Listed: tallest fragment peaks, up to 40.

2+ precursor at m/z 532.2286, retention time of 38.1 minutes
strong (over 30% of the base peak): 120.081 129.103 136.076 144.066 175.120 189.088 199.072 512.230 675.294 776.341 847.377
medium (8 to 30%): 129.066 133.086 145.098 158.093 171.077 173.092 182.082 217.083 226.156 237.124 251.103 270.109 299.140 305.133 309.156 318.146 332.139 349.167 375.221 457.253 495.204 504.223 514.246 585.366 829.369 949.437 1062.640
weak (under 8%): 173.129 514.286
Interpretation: DTATYYCAR (0.99)
Modifications: none; Elemental formula: C45H66N12O16S; Calculated monoisotopic mass: 1062.4440 Da; Precursor mass error: -1.3 ppm; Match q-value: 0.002; Order not shown by the fragments: D1-T2, C7-A8
Interpreted peaks:
ion	m/z
immonium Y	136.076
TA-CO internal	145.098
y1-NH3	158.093
TA internal	173.092
y1	175.120
a2	189.088
b2-H2O	199.072
b2	217.083
b3-H2O	270.109
y3-NH3	332.139
y3	349.167
y4-NH3	495.204
y4	512.230
y5	675.294
y6	776.341
y7-H2O	829.369
y7	847.377

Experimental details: Taxonomy: Homo sapiens. The experiment did not involve protease digestion of the sample. Instrument: orbitrap.